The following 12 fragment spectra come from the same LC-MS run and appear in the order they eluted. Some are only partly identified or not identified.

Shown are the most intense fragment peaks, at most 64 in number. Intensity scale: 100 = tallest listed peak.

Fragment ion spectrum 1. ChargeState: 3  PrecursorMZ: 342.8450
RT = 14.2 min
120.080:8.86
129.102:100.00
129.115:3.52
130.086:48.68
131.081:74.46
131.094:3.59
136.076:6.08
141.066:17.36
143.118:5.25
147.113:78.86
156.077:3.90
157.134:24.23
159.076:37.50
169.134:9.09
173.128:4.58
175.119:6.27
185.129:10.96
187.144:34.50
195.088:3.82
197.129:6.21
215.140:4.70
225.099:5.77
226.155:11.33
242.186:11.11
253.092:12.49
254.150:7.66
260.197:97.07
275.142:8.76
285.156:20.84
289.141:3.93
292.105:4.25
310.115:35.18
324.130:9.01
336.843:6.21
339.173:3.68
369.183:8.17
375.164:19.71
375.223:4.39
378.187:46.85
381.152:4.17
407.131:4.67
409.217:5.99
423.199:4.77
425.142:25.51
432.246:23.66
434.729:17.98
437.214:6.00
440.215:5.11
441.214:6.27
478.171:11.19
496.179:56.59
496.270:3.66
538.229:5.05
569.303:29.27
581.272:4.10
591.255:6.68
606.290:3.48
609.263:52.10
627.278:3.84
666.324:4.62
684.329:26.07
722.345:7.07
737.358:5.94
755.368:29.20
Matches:
- GTLADHGDLK (0.99)
Peak labels: [(129.102, "y1-18"), (260.197, "y2"), (147.113, "y1"), (131.081, "a2"), (130.086, "y1-17"), (378.187, "y7^2"), (159.076, "b2"), (310.115, "DHG internal"), (187.144, "TL-28 internal"), (569.303, "y5"), (755.368, "y7"), (684.329, "y6"), (425.142, "DHGD internal"), (157.134, "LA-28 internal"), (432.246, "y4"), (285.156, "y5^2"), (375.164, "b8-18^2"), (434.729, "y8^2"), (141.066, "b2-18"), (253.092, "DH internal"), (242.186, "y2-18"), (185.129, "LA internal"), (324.130, "ADH internal"), (369.183, "y7-18^2"), (254.150, "b3-18"), (197.129, "TL-18 internal"), (336.843, "parent-18^3"), (437.214, "LADH internal"), (737.358, "y7-18"), (225.099, "DH-28 internal"), (440.215, "b5-18"), (423.199, "HGDL internal"), (215.140, "TL internal"), (666.324, "y6-18"), (375.223, "y3"), (381.152, "ADHG internal"), (289.141, "b6-18^2"), (195.088, "HG internal")]

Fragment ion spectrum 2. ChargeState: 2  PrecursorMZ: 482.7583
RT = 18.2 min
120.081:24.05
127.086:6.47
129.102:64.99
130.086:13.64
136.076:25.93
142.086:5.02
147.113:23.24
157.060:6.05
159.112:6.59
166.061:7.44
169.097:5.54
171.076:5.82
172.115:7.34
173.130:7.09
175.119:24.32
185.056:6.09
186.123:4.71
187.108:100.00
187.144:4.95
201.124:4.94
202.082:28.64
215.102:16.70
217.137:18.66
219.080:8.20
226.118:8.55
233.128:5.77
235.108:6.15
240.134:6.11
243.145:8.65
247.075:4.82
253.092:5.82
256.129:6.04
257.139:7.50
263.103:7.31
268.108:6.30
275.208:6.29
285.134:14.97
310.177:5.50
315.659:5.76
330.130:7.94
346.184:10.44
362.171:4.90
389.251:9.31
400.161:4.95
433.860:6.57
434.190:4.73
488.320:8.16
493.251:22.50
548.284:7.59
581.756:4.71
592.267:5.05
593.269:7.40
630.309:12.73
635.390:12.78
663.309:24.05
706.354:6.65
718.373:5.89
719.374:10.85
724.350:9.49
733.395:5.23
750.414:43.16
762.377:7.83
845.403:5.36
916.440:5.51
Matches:
- DVDFVNKK (0.95)
Peak labels: [(187.108, "a2"), (129.102, "y1-18"), (750.414, "y6"), (120.081, "imm F"), (147.113, "y1"), (215.102, "b2"), (130.086, "y1-17"), (635.390, "y5"), (389.251, "y3"), (488.320, "y4"), (330.130, "b3"), (275.208, "y2"), (733.395, "y6-17"), (362.171, "VDF internal")]

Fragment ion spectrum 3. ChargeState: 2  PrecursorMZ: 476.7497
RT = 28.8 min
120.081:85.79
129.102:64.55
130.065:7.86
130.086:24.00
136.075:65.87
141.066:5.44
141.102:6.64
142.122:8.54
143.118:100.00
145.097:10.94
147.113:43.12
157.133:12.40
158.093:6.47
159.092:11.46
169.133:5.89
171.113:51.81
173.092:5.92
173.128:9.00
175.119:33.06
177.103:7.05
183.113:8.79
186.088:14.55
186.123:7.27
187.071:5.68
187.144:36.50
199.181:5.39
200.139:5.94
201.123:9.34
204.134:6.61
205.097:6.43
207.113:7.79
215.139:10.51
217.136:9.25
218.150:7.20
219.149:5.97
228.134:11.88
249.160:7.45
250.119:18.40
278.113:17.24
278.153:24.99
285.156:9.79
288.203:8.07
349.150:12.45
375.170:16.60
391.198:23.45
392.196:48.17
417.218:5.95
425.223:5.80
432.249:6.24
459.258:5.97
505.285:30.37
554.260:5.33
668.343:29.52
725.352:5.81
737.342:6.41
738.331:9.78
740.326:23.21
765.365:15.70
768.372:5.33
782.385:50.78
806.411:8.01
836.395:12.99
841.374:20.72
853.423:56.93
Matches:
- VANYLNMK (0.99)
Peak labels: [(143.118, "a2"), (136.075, "imm Y"), (129.102, "y1-18"), (853.423, "y7"), (171.113, "b2"), (782.385, "y6"), (392.196, "y3"), (147.113, "y1"), (505.285, "y4"), (668.343, "y5"), (278.153, "y2"), (130.086, "y1-17"), (391.198, "NYL internal"), (250.119, "NY-28 internal"), (278.113, "NY internal"), (375.170, "y3-17"), (765.365, "y6-17"), (186.088, "AN internal"), (836.395, "y7-17"), (349.150, "ANY internal"), (228.134, "LN internal"), (285.156, "b3"), (158.093, "AN-28 internal"), (200.139, "LN-28 internal")]

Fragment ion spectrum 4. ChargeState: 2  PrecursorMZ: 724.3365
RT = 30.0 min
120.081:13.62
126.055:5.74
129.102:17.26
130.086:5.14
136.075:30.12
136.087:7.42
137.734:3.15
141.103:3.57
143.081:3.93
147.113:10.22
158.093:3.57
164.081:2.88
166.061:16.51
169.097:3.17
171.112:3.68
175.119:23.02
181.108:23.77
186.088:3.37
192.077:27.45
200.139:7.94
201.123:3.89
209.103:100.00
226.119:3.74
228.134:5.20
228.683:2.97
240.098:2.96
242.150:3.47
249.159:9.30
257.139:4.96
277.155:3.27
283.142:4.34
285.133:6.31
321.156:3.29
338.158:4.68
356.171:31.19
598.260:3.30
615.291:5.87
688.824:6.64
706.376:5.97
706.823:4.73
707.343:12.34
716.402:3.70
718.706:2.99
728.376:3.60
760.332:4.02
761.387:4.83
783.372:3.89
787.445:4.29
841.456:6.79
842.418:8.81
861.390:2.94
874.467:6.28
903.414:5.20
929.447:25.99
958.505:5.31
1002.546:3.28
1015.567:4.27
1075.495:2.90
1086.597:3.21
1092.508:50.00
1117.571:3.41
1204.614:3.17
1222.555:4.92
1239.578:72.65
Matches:
- AHFYSNINYYR (0.90)
Peak labels: [(209.103, "b2"), (1239.578, "y9"), (1092.508, "y8"), (356.171, "b3"), (136.075, "imm Y"), (929.447, "y7"), (181.108, "a2"), (175.119, "y1"), (120.081, "imm F"), (842.418, "y6"), (200.139, "NI-28 internal"), (688.824, "y10^2"), (285.133, "HF internal"), (615.291, "y4"), (228.134, "NI internal"), (257.139, "HF-28 internal"), (1222.555, "y9-17"), (338.158, "b3-18"), (728.376, "y5"), (158.093, "y1-17"), (598.260, "y4-17"), (321.156, "y2-17")]

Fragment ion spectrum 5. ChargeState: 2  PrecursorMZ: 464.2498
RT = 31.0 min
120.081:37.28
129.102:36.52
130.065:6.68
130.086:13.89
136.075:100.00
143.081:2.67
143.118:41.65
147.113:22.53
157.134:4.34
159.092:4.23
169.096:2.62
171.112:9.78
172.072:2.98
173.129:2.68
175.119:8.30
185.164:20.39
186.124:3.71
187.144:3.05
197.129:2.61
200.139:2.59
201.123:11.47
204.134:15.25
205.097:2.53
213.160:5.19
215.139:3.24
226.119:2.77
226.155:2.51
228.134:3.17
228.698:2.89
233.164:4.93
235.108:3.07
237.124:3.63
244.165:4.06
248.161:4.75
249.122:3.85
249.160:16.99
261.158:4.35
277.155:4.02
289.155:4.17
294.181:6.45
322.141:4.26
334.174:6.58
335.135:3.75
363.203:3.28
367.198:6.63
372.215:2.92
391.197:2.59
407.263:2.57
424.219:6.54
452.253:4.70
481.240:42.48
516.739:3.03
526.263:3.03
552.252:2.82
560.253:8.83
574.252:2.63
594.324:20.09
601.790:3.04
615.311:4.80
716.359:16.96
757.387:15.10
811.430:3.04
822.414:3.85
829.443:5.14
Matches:
- GLYIGGYGK (0.98)
Peak labels: [(136.075, "imm Y"), (481.240, "y5"), (143.118, "a2"), (129.102, "y1-18"), (147.113, "y1"), (594.324, "y6"), (249.160, "LY-28 internal"), (204.134, "y2"), (757.387, "y7"), (130.086, "y1-17"), (171.112, "b2"), (367.198, "y3"), (334.174, "b3"), (424.219, "y4"), (289.155, "y6-17^2"), (277.155, "LY internal"), (335.135, "GGYG internal"), (186.124, "y2-18"), (228.134, "IGG internal"), (391.197, "YIGG internal")]

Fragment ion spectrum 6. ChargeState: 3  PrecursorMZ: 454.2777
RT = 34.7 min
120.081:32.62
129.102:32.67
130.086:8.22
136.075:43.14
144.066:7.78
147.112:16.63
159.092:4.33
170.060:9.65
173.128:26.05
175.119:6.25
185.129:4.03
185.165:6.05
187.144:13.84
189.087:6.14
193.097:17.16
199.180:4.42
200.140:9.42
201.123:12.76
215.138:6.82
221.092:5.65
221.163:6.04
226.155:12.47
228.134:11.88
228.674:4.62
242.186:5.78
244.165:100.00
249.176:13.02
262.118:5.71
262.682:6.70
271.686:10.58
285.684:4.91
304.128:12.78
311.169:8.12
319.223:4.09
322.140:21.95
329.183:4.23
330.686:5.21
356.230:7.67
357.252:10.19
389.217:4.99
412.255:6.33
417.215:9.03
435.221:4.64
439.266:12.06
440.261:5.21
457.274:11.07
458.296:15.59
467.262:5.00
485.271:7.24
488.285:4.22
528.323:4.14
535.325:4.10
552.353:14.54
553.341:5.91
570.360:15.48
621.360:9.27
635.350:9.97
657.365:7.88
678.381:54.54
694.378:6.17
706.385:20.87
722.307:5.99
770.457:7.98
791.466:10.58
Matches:
- LKNLTIGYTLPK (0.95)
Peak labels: [(244.165, "y2"), (678.381, "y6"), (136.075, "imm Y"), (129.102, "y1-18"), (322.140, "GYT internal"), (193.097, "GY-28 internal"), (147.112, "y1"), (458.296, "y4"), (570.360, "b5"), (552.353, "b5-18"), (187.144, "LT-28 internal"), (304.128, "GYT-18 internal"), (226.155, "b4-18^2"), (228.134, "NL internal"), (457.274, "KNLT internal"), (791.466, "y7"), (357.252, "y3"), (200.140, "NL-28 internal"), (621.360, "y5"), (130.086, "y1-17"), (311.169, "NLT-18 internal"), (356.230, "b3"), (215.138, "LT internal"), (242.186, "b2"), (221.092, "GY internal"), (330.686, "y6-18^2"), (285.684, "b5^2"), (435.221, "TIGY internal"), (329.183, "NLT internal")]

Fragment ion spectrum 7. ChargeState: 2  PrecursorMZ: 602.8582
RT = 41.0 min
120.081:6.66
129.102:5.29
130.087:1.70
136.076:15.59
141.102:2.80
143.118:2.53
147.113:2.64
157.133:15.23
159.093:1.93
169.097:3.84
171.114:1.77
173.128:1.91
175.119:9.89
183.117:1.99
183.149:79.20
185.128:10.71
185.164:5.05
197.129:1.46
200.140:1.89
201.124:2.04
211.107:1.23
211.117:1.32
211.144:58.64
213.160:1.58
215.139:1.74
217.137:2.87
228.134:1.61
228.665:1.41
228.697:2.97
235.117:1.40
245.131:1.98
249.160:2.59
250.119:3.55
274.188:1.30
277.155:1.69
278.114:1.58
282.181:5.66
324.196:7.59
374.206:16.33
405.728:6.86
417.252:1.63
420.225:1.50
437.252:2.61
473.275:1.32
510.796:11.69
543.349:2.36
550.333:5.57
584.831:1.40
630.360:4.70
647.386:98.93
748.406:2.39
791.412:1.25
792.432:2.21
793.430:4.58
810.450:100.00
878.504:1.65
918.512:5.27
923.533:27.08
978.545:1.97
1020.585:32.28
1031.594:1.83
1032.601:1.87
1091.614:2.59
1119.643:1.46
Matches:
- IAPIYPLYVR (0.50)
- IAPIYPIYVR (0.50)
The sequence fits with Ile and with Leu.
Peak labels for the first candidate: [(810.450, "y6"), (647.386, "y5"), (183.149, "PI-28 internal"), (211.144, "PI internal"), (1020.585, "y8"), (923.533, "y7"), (374.206, "PIY internal"), (136.076, "imm Y"), (157.133, "a2"), (510.796, "y8^2"), (185.128, "b2"), (175.119, "y1"), (324.196, "y5^2"), (405.728, "y6^2"), (282.181, "b3"), (550.333, "y4"), (630.360, "y5-17"), (793.430, "y6-17"), (169.097, "AP internal"), (141.102, "AP-28 internal"), (437.252, "y3"), (1091.614, "y9"), (249.160, "IY-28 internal"), (277.155, "IY internal"), (420.225, "y3-17"), (473.275, "PLYV internal"), (274.188, "y2")]

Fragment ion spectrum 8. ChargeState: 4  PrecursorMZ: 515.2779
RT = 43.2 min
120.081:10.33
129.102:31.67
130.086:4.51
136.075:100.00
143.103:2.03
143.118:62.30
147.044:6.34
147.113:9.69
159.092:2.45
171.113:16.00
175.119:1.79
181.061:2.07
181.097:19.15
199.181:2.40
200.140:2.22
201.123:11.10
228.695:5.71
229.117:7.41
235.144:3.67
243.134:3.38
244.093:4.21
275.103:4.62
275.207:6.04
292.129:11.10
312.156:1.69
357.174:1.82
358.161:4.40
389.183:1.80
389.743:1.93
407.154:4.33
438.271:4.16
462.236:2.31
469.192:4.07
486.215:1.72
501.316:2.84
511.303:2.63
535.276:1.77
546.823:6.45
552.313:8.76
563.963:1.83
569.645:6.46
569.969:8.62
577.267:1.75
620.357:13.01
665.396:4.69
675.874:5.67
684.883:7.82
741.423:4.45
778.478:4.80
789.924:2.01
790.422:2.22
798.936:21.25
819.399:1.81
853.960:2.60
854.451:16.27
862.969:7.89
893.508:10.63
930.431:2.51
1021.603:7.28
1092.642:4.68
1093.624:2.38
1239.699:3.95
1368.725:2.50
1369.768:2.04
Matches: unknown

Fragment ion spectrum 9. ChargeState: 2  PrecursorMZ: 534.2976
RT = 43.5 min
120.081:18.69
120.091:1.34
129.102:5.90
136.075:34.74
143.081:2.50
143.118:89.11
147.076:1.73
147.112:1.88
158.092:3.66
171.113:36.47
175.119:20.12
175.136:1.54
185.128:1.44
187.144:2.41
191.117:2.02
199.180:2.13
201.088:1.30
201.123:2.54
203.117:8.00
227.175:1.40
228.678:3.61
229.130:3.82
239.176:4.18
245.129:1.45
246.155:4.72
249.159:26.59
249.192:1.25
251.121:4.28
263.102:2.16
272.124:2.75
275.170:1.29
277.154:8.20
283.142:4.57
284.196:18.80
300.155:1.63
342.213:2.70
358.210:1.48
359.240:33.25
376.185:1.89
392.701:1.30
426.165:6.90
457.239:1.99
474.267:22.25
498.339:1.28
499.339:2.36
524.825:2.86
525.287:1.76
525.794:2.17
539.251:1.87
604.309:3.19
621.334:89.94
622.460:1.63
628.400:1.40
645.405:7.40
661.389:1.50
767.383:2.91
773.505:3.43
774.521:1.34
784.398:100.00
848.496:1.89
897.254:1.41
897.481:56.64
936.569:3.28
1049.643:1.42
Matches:
- GILYFDLAR (0.98)
Peak labels: [(784.398, "y6"), (621.334, "y5"), (143.118, "a2"), (897.481, "y7"), (171.113, "b2"), (136.075, "imm Y"), (359.240, "y3"), (249.159, "LY-28 internal"), (474.267, "y4"), (175.119, "y1"), (284.196, "b3"), (120.081, "imm F"), (277.154, "LY internal"), (426.165, "YFD internal"), (246.155, "y2"), (229.130, "y2-17"), (158.092, "y1-17"), (604.309, "y5-17"), (342.213, "y3-17"), (263.102, "FD internal"), (199.180, "IL-28 internal"), (457.239, "y4-17"), (376.185, "FDL internal"), (539.251, "LYFD internal"), (525.287, "parent-18^2"), (300.155, "DLA internal"), (185.128, "LA internal"), (227.175, "IL internal"), (392.701, "y6^2")]

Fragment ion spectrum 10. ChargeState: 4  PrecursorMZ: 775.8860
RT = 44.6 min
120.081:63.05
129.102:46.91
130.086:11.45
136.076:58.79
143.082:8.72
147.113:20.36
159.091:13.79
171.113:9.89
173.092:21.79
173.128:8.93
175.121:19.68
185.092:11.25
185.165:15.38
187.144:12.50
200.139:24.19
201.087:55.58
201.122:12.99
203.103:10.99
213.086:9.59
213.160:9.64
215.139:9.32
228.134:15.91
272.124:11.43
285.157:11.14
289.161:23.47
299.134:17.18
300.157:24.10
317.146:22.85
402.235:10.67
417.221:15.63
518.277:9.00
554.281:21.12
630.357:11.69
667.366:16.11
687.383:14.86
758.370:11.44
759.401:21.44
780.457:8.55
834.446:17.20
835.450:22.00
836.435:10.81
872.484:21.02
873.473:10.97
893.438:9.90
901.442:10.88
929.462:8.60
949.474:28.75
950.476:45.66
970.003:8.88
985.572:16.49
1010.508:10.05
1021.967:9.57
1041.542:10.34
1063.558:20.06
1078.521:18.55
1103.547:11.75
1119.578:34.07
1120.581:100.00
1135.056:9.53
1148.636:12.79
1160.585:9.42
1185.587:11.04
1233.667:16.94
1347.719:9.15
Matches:
- AEVLGNFTLLEQNHNDTYNFLLHGANR (0.99)
Peak labels: [(120.081, "imm F"), (136.076, "imm Y"), (201.087, "b2"), (300.157, "b3"), (289.161, "y2"), (173.092, "a2"), (554.281, "y5"), (175.121, "y1"), (1078.521, "y18^2"), (667.366, "y6"), (417.221, "y4"), (285.157, "LGN internal"), (1185.587, "y20^2"), (1041.542, "y9"), (1010.508, "y26^3"), (893.438, "y15^2"), (1021.967, "y17^2"), (1135.056, "y19^2"), (780.457, "y7")]
Likely also present: TTNIGIDFGLLDNR/2 at m/z 774.91, with b2 203.103, b3 317.146, y5 630.357, y6 687.383, y7 834.446, y8 949.474, y10 1119.578

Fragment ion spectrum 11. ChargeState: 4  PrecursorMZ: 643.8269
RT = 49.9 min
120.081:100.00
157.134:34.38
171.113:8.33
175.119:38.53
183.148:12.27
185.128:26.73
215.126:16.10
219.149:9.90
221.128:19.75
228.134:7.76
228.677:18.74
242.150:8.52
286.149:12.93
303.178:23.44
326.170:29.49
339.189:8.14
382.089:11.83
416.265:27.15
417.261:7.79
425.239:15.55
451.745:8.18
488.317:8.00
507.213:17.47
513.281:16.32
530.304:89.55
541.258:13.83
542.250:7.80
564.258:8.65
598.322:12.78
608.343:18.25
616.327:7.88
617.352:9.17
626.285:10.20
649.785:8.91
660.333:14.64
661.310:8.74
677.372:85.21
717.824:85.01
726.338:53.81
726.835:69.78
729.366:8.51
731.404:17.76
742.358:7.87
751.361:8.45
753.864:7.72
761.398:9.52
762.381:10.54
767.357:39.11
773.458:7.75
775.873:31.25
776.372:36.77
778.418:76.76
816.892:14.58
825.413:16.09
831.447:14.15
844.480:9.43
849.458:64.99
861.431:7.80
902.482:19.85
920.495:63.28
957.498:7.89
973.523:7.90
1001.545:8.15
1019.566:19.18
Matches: no reliable match

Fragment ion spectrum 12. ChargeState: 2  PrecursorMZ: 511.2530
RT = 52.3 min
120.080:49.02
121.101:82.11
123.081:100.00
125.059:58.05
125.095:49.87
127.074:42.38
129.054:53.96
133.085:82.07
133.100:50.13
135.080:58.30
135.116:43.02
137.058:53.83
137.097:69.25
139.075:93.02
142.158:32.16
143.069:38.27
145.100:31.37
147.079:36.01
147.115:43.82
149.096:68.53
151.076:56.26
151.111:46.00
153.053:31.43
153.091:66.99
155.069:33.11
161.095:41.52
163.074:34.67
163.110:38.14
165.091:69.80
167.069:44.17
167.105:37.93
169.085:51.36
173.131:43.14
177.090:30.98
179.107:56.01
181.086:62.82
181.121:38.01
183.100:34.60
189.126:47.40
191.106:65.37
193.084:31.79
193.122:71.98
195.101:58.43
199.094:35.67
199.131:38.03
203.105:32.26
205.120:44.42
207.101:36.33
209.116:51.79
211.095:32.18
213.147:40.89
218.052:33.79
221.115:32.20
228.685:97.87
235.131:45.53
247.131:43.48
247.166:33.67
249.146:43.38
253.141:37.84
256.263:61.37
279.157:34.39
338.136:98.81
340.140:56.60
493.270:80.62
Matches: not identified

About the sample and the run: Digestion protease: trypsin. MS instrument: Q Exactive HF | fragmentation: HCD.